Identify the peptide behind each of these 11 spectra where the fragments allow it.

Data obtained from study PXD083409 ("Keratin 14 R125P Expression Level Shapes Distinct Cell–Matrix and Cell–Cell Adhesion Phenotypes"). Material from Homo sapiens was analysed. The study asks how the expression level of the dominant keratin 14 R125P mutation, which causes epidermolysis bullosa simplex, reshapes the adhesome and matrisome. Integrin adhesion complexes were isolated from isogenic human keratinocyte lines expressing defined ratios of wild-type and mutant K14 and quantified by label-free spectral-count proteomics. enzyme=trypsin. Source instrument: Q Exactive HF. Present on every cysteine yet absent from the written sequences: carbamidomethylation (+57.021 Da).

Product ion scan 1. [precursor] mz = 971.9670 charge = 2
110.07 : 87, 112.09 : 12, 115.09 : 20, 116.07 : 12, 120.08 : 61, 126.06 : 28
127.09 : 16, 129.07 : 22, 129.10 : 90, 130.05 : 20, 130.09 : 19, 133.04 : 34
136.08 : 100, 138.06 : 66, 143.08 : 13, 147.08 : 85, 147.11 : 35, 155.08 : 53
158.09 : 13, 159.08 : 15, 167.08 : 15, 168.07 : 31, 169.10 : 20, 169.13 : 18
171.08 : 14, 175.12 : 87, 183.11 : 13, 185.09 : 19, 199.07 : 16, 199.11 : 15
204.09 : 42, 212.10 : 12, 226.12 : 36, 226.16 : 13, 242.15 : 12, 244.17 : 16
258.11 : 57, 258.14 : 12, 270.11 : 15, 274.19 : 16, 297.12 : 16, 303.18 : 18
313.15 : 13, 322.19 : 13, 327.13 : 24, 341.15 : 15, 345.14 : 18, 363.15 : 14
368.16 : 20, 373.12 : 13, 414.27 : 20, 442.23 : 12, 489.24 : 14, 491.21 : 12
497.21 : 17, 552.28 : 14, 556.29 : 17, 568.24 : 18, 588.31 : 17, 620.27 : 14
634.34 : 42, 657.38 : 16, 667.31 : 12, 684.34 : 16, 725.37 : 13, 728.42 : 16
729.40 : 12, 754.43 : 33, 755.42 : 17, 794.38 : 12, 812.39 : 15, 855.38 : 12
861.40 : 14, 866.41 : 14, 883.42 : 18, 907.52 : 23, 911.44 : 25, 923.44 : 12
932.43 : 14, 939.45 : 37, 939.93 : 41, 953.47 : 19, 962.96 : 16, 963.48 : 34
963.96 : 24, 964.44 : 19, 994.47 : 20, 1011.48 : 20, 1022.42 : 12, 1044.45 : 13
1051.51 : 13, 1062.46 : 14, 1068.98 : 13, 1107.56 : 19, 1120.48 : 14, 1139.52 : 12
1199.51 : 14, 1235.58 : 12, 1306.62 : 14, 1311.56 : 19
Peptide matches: {"QQGAEAVQAQQLAEGASEQ": "tentative"}
What each peak is: 147.08 -> y1, 363.15 -> y3, 491.21 -> y5, 932.43 -> y9, 684.34 -> b7, 812.39 -> b8, 883.42 -> b9, 1011.48 -> b10, 1139.52 -> b11, 129.07 -> y1-H2O, 130.05 -> y1-NH3, 258.11 -> y2-H2O, 345.14 -> y3-H2O, 297.12 -> b3-NH3, 368.16 -> b4-NH3, 497.21 -> b5-NH3, 568.24 -> b6-NH3, 667.31 -> b7-NH3, 794.38 -> b8-H2O, 866.41 -> b9-NH3, 994.47 -> b10-NH3, 1306.62 -> b13-NH3, 962.96 -> p-H2O++

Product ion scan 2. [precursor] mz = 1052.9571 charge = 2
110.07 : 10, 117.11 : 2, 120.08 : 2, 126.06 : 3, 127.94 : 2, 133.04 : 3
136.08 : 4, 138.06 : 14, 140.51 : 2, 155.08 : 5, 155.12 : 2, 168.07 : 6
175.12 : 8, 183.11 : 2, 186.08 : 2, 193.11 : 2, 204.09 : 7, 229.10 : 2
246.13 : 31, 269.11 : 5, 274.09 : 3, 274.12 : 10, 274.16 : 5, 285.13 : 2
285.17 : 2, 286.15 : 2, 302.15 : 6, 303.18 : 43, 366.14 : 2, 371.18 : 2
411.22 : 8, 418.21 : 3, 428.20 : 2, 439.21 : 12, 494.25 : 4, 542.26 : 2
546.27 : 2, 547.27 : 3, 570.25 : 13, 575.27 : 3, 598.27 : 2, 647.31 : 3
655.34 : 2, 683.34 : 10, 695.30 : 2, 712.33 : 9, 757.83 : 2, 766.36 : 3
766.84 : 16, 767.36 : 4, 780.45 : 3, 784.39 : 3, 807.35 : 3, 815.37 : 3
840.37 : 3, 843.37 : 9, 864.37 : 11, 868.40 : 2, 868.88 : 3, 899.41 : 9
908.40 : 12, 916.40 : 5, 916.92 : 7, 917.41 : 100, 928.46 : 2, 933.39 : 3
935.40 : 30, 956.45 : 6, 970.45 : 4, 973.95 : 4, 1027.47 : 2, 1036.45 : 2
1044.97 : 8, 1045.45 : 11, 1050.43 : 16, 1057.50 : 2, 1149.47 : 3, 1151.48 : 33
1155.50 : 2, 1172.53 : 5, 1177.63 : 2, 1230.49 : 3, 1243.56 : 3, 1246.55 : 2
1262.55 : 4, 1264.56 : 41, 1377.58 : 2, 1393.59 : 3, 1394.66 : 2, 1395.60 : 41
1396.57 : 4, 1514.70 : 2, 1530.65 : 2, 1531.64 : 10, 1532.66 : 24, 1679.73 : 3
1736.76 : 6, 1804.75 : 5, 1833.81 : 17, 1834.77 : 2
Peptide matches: {"CLPGFHM[+15.9949]LT[-18.0106]DAGCTQDQR": "doubtful"}
What each peak is: 175.12 -> y1, 303.18 -> y2, 418.21 -> y3, 546.27 -> y4, 647.31 -> y5, 807.35 -> y6, 864.37 -> y7, 935.40 -> y8, 1050.43 -> y9, 1246.55 -> y11, 1393.59 -> y12, 1530.65 -> y13, 916.40 -> y16++, 274.12 -> b2, 371.18 -> b3, 428.20 -> b4, 575.27 -> b5, 712.33 -> b6, 285.17 -> y2-H2O, 286.15 -> y2-NH3, 133.04 -> a1, 246.13 -> a2, 547.27 -> a5, 302.15 -> int PGF, 439.21 -> int PGFH, 110.07 -> imm H, 120.08 -> imm F

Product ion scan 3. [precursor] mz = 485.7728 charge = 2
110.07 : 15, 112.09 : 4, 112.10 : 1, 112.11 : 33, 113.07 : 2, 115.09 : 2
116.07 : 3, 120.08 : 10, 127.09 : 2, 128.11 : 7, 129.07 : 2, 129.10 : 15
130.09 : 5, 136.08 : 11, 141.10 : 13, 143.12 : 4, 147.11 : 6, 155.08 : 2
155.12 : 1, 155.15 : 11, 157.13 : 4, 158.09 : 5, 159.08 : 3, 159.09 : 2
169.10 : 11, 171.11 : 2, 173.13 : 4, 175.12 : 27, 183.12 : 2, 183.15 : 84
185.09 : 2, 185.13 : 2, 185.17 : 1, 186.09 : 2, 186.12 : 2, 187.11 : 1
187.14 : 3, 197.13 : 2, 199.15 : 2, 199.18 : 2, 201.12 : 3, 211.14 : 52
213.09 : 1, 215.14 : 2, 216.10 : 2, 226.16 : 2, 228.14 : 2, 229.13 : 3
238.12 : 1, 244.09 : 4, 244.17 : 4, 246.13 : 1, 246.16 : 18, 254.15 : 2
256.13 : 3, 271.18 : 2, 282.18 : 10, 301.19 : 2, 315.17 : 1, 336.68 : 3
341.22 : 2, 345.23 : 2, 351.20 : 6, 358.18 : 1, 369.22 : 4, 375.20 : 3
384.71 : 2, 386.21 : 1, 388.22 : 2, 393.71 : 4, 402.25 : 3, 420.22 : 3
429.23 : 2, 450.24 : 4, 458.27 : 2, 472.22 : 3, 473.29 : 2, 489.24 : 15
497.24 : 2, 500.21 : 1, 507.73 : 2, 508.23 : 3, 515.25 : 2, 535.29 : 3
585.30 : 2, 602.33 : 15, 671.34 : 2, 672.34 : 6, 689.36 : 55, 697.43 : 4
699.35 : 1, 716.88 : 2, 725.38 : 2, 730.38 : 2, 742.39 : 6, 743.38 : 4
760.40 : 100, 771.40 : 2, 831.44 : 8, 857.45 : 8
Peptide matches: {"[+26.0157]-LAASLNEAR": "leaning"}
What each peak is: 175.12 -> y1, 246.16 -> y2, 375.20 -> y3, 489.24 -> y4, 602.33 -> y5, 689.36 -> y6, 760.40 -> y7, 831.44 -> y8, 211.14 -> b2, 282.18 -> b3, 369.22 -> b4, 725.38 -> b7, 158.09 -> y1-NH3, 229.13 -> y2-NH3, 358.18 -> y3-NH3, 472.22 -> y4-NH3, 585.30 -> y5-NH3, 671.34 -> y6-H2O, 742.39 -> y7-H2O, 743.38 -> y7-NH3, 351.20 -> b4-H2O, 112.11 -> a1, 183.15 -> a2, 341.22 -> a4, 159.08 -> int AS, 173.13 -> int SL-CO, 201.12 -> int SL, 216.10 -> int NE-CO, 228.14 -> int LN, 244.09 -> int NE, 315.17 -> int SLN, 386.21 -> int ASLN, 112.09 -> imm R-NH3

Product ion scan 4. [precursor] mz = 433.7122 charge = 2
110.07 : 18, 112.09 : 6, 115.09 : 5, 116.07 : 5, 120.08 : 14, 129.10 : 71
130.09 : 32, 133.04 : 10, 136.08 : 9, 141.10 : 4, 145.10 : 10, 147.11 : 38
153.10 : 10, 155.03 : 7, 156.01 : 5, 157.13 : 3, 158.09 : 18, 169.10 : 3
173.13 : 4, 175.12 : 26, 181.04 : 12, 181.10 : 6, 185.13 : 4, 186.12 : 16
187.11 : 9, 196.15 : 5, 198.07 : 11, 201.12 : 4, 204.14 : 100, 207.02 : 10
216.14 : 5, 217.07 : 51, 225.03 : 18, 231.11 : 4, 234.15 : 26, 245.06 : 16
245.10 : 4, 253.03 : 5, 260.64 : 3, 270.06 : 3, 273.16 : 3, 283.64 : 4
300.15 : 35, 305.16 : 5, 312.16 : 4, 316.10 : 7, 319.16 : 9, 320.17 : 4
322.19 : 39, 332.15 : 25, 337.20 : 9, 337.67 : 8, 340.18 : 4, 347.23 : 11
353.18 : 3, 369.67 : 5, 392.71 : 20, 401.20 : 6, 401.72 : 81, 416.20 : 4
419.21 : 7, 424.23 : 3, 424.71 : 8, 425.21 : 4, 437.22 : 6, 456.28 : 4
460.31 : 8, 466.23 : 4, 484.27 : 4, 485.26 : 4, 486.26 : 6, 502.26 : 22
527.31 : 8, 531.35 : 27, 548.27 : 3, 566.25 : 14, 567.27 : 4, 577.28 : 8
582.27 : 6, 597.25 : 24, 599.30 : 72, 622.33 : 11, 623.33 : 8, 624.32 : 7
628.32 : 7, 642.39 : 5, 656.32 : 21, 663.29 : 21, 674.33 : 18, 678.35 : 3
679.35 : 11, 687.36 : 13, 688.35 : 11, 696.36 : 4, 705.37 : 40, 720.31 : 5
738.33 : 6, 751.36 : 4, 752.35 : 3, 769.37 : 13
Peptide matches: unassigned

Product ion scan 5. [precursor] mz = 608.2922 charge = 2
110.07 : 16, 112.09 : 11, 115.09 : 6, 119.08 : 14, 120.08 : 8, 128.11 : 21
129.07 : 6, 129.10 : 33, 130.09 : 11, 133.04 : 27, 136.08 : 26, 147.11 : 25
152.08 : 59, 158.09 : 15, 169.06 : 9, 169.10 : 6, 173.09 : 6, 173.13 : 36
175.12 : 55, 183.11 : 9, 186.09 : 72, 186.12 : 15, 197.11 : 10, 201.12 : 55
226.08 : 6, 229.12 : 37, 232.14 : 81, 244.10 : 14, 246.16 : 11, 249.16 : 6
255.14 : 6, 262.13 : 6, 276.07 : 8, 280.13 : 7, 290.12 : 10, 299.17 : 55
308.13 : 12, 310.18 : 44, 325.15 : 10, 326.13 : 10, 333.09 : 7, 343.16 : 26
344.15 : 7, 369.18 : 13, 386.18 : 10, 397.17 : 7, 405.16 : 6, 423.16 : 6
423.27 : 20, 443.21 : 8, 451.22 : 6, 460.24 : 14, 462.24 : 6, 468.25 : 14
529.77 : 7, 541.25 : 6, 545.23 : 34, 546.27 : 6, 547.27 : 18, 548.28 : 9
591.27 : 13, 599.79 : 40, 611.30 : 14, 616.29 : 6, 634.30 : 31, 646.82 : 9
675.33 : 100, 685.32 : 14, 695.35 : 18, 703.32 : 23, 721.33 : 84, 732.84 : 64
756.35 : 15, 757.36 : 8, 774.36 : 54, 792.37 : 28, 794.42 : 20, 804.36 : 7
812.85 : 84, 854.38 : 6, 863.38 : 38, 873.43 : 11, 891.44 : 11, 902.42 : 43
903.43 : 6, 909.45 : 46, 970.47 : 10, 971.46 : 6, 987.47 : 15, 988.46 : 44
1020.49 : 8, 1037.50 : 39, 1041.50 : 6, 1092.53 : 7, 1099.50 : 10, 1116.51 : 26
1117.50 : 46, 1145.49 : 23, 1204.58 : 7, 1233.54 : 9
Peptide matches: no peptide assigned

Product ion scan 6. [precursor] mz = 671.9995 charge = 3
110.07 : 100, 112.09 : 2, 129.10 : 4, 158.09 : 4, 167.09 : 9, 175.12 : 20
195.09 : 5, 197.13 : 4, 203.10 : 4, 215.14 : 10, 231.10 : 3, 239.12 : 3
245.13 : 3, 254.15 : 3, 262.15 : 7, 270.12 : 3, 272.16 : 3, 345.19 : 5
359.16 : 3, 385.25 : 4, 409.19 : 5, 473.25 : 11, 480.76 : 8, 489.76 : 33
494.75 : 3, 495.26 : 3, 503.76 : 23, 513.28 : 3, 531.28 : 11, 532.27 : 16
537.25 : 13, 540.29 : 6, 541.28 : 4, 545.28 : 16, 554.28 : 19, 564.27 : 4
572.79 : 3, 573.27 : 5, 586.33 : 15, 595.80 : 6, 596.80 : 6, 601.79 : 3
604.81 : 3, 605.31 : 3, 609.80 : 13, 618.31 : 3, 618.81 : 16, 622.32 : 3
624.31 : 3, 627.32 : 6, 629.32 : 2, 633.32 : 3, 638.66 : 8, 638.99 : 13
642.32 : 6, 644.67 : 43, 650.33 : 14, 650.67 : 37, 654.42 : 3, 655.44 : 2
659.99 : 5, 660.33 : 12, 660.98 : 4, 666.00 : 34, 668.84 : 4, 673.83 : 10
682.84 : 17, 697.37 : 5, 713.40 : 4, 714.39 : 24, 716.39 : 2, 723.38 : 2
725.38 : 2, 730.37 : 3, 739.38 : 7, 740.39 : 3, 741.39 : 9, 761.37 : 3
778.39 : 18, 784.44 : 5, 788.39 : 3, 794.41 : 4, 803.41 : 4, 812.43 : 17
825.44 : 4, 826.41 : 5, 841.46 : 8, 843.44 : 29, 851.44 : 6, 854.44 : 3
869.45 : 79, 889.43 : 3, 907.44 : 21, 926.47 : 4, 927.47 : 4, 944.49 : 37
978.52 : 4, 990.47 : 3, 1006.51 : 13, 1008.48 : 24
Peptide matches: {"ELNREVAGHTEQLQM[+15.9949]SR": "confident"}
What each peak is: 175.12 -> y1, 262.15 -> y2, 409.19 -> y3, 537.25 -> y4, 650.33 -> y5, 778.39 -> y6, 907.44 -> y7, 1008.48 -> y8, 573.27 -> y9++, 601.79 -> y10++, 513.28 -> b4, 642.32 -> b5, 741.39 -> b6, 812.43 -> b7, 869.45 -> b8, 1006.51 -> b9, 503.76 -> b9++, 554.28 -> b10++, 618.81 -> b11++, 682.84 -> b12++, 739.38 -> b13++, 803.41 -> b14++, 158.09 -> y1-NH3, 245.13 -> y2-NH3, 345.19 -> y3-CH4SO, 473.25 -> y4-CH4SO, 586.33 -> y5-CH4SO, 714.39 -> y6-CH4SO, 761.37 -> y6-NH3, 843.44 -> y7-CH4SO, 889.43 -> y7-H2O, 944.49 -> y8-CH4SO, 990.47 -> y8-H2O, 541.28 -> y9-CH4SO++, 564.27 -> y9-H2O++, 624.31 -> b5-H2O, 723.38 -> b6-H2O, 851.44 -> b8-H2O, 494.75 -> b9-H2O++, 545.28 -> b10-H2O++, 609.80 -> b11-H2O++, 673.83 -> b12-H2O++, 730.37 -> b13-H2O++, 215.14 -> a2, 713.40 -> a6, 784.44 -> a7, 841.46 -> a8, 978.52 -> a9, 650.67 -> p-CH4SO+++, 666.00 -> p-H2O+++, 167.09 -> int GH-CO, 195.09 -> int GH, 203.10 -> int TE-CO, 231.10 -> int TE, 239.12 -> int HT, 359.16 -> int TEQ, 110.07 -> imm H, 112.09 -> imm R-NH3

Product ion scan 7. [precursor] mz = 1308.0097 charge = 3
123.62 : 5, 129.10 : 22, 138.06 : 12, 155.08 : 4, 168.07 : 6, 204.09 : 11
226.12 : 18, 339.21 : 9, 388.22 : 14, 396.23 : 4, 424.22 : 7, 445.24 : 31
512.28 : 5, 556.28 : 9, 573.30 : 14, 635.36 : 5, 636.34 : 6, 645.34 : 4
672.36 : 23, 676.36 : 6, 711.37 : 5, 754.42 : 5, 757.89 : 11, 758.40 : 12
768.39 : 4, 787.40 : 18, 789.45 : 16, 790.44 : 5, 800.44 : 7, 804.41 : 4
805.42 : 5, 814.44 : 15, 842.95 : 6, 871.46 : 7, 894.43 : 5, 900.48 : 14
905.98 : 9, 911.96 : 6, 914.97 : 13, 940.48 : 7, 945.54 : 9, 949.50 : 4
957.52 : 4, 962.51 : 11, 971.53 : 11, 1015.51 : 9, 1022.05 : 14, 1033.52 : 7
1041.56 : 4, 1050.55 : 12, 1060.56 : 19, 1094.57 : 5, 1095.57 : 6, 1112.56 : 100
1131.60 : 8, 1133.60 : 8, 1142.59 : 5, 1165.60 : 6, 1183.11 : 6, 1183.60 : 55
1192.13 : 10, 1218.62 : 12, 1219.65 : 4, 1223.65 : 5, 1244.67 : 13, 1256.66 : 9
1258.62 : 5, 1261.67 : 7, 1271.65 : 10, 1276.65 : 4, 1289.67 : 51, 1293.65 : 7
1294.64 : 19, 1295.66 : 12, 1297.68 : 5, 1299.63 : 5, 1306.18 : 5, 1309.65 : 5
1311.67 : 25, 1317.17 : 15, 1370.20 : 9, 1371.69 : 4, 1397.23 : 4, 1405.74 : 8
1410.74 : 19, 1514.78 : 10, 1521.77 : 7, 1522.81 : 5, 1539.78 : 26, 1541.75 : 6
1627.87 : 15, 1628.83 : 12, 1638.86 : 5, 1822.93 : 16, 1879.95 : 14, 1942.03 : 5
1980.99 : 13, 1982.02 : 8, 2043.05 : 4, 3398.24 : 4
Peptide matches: {"GAKPQGHIGVDASAPQIGGSITGPSVEVQAPDIDVQGPGSK": "fairly confident"}
What each peak is: 388.22 -> y4, 445.24 -> y5, 573.30 -> y6, 672.36 -> y7, 787.40 -> y8, 900.48 -> y9, 1015.51 -> y10, 1112.56 -> y11, 1183.60 -> y12, 1311.67 -> y13, 1410.74 -> y14, 1539.78 -> y15, 1638.86 -> y16, 1822.93 -> y18, 911.96 -> y18++, 1879.95 -> y19, 940.48 -> y19++, 1980.99 -> y20, 1317.17 -> y27++, 676.36 -> b7, 789.45 -> b8, 945.54 -> b10, 1060.56 -> b11, 1131.60 -> b12, 1218.62 -> b13, 1289.67 -> b14, 645.34 -> b14++, 1514.78 -> b16, 757.89 -> b16++, 1627.87 -> b17, 814.44 -> b17++, 842.95 -> b18++, 871.46 -> b19++, 914.97 -> b20++, 1942.03 -> b21, 971.53 -> b21++, 2043.05 -> b22, 1022.05 -> b22++, 1050.55 -> b23++, 1142.59 -> b25++, 1192.13 -> b26++, 1256.66 -> b27++, 1306.18 -> b28++, 1370.20 -> b29++, 1405.74 -> b30++, 129.10 -> y1-H2O, 556.28 -> y6-NH3, 1094.57 -> y11-H2O, 1165.60 -> y12-H2O, 1293.65 -> y13-H2O, 1294.64 -> y13-NH3, 1521.77 -> y15-H2O, 1271.65 -> b14-H2O, 636.34 -> b14-H2O++, 805.42 -> b17-H2O++, 905.98 -> b20-H2O++, 962.51 -> b21-H2O++, 1041.56 -> b23-H2O++, 1133.60 -> b25-H2O++, 1183.11 -> b26-H2O++, 1297.68 -> b28-NH3++, 1397.23 -> b30-NH3++, 1261.67 -> a14, 155.08 -> int GP, 226.12 -> int PQ, 339.21 -> int PQI, 396.23 -> int PQIG, 512.28 -> int PSVEV, 758.40 -> b16++ isotope, 1095.57 -> y11-H2O isotope

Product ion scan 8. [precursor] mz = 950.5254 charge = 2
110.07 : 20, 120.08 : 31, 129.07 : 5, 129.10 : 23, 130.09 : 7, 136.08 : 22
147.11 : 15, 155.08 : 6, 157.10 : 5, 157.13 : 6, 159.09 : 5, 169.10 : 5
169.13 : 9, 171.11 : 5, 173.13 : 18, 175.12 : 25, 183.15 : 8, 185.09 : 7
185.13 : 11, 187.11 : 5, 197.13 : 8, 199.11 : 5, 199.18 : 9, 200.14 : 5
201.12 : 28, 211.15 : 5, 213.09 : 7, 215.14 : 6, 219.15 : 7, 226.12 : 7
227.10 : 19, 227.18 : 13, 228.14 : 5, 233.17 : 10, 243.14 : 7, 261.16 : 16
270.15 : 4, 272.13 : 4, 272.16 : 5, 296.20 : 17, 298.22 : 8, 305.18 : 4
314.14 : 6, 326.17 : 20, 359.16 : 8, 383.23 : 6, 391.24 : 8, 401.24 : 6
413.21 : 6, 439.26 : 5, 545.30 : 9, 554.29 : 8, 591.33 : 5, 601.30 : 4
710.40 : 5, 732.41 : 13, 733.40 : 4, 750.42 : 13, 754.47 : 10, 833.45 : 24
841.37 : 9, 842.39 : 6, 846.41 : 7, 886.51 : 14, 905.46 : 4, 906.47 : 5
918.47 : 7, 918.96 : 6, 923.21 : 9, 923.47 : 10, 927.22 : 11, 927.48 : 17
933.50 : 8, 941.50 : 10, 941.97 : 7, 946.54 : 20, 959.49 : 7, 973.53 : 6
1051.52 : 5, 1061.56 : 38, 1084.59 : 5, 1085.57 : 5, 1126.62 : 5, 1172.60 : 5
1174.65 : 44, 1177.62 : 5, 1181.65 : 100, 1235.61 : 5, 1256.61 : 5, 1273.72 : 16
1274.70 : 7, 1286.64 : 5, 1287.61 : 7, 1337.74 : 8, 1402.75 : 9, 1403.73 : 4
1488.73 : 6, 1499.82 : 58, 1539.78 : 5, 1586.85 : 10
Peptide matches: {"LSLSPEVLDLTSNSLK[+27.9949]R": "leaning"}
What each peak is: 175.12 -> y1, 732.41 -> y6, 833.45 -> y7, 946.54 -> y8, 1061.56 -> y9, 1174.65 -> y10, 1273.72 -> y11, 1402.75 -> y12, 1499.82 -> y13, 750.42 -> y13++, 1586.85 -> y14, 201.12 -> b2, 401.24 -> b4, 296.20 -> b3-H2O, 383.23 -> b4-H2O, 173.13 -> a2, 314.14 -> int SPE, 326.17 -> int PEV, 413.21 -> int SPEV, 439.26 -> int PEVL, 554.29 -> int PEVLD

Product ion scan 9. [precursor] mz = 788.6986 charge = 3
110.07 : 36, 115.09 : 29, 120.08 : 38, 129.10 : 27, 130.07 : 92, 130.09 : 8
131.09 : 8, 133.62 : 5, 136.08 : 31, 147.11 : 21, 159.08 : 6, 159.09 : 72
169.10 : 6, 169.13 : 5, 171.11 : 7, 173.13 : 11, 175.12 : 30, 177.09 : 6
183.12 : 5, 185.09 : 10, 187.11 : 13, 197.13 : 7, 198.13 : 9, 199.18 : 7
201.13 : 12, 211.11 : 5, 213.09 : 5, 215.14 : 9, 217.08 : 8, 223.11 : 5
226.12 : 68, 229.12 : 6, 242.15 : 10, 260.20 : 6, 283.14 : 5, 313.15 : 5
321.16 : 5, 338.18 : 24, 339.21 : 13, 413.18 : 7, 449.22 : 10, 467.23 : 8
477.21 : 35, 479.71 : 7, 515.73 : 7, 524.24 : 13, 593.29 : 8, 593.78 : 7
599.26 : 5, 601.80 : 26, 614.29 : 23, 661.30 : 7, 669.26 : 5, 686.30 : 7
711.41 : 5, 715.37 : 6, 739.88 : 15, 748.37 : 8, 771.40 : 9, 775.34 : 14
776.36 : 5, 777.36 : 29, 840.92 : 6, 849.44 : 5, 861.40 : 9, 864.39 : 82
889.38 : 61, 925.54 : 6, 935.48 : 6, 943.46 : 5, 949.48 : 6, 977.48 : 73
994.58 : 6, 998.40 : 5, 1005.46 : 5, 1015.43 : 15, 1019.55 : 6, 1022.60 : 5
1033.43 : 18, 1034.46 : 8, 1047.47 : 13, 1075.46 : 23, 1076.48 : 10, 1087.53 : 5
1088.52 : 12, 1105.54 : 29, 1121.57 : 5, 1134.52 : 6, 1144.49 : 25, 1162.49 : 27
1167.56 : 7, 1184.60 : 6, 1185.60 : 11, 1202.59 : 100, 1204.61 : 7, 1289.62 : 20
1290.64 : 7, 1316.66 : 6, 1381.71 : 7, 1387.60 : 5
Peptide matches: {"LN[-17.0265]EHPSNNWSPQLSYFEYR": "leaning"}
What each peak is: 175.12 -> y1, 338.18 -> y2, 467.23 -> y3, 614.29 -> y4, 777.36 -> y5, 864.39 -> y6, 977.48 -> y7, 1105.54 -> y8, 1202.59 -> y9, 601.80 -> y9++, 1289.62 -> y10, 211.11 -> b2, 477.21 -> b4, 661.30 -> b6, 775.34 -> b7, 889.38 -> b8, 1075.46 -> b9, 1162.49 -> b10, 1387.60 -> b12, 321.16 -> y2-NH3, 449.22 -> y3-H2O, 1087.53 -> y8-H2O, 1088.52 -> y8-NH3, 1184.60 -> y9-H2O, 593.29 -> y9-NH3++, 1144.49 -> b10-H2O, 1047.47 -> a9, 173.13 -> int LS-CO, 185.09 -> int PS, 198.13 -> int PQ-CO, 201.13 -> int LS, 226.12 -> int PQ, 242.15 -> int QL, 313.15 -> int SPQ, 339.21 -> int PQL, 413.18 -> int PSNN, 599.26 -> int PSNNW, 686.30 -> int PSNNWS, 110.07 -> imm H, 120.08 -> imm F, 136.08 -> imm Y, 159.09 -> imm W

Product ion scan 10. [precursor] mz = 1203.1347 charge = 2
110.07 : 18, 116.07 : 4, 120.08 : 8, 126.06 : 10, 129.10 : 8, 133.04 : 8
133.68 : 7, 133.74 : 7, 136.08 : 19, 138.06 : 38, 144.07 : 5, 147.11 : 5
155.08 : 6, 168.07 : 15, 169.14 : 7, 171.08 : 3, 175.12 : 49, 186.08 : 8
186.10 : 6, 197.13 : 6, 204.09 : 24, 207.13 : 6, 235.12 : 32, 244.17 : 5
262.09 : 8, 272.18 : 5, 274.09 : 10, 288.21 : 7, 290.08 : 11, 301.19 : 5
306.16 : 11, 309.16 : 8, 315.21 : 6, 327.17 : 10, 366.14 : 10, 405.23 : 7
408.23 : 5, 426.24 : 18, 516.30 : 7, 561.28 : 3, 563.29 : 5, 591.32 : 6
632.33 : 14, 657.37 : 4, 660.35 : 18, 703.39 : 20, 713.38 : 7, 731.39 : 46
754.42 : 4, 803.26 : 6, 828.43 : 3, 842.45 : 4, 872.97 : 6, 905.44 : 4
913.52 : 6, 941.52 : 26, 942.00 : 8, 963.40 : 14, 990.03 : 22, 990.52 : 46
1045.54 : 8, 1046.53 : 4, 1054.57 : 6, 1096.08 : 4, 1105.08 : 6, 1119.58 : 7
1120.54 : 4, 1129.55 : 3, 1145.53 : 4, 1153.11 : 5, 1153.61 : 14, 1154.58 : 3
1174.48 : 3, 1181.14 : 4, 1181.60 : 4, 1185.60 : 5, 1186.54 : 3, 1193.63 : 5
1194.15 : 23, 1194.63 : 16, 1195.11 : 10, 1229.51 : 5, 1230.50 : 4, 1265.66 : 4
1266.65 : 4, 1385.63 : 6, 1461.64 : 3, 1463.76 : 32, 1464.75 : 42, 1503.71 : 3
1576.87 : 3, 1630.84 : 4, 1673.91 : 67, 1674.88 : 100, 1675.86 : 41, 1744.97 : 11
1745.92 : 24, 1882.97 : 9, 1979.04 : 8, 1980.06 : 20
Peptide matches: {"VPTQPHAPIPTFGQTIQ[+0.9840]TTVDR": "tentative", "VPTQPHAPIPTFGQ[+0.9840]TIQTTVDR": "tentative"}
The site of the modification is ambiguous.
What each peak is under the best match: 175.12 -> y1, 591.32 -> y5, 1119.58 -> y10, 1266.65 -> y11, 1464.75 -> y13, 1674.88 -> y15, 1745.92 -> y16, 1882.97 -> y17, 942.00 -> y17++, 1980.06 -> y18, 990.52 -> y18++, 1054.57 -> y19++, 1105.08 -> y20++, 1153.61 -> y21++, 197.13 -> b2, 426.24 -> b4, 660.35 -> b6, 731.39 -> b7, 828.43 -> b8, 941.52 -> b9, 1045.54 -> y19-H2O++, 1096.08 -> y20-H2O++, 408.23 -> b4-H2O, 713.38 -> b7-H2O, 169.14 -> a2, 703.39 -> a7, 1194.15 -> p-H2O++, 1194.63 -> p-NH3++, 207.13 -> int PH-CO, 235.12 -> int PH, 306.16 -> int PHA, 309.16 -> int PTQ-H2O, 327.17 -> int PTQ, 516.30 -> int PHAPI, 561.28 -> int PTQPH, 110.07 -> imm H, 120.08 -> imm F

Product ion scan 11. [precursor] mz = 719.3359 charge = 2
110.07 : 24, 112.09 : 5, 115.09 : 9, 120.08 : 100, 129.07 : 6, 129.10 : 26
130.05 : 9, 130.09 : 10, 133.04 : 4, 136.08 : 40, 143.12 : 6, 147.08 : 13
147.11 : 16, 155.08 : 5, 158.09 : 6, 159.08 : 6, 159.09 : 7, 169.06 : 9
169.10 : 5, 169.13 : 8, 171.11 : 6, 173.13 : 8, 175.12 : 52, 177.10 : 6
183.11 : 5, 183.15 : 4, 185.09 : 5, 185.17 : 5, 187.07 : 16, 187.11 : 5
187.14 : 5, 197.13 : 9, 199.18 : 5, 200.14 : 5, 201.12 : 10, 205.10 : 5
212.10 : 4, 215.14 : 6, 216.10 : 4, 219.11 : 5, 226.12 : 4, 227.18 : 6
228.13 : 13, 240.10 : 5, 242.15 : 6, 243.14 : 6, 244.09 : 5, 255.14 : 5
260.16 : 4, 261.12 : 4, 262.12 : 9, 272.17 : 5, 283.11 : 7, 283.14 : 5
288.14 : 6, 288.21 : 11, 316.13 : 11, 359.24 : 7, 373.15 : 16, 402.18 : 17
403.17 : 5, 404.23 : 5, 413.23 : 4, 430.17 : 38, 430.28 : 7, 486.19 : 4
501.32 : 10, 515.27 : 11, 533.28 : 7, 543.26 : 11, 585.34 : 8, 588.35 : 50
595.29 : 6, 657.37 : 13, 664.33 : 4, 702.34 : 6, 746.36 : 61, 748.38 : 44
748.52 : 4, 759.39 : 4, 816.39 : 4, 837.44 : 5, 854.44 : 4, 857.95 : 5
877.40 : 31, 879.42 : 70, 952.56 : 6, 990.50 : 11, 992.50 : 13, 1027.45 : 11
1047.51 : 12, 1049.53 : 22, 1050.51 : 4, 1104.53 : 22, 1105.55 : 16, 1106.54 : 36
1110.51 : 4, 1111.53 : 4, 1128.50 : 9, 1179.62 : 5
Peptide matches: unidentified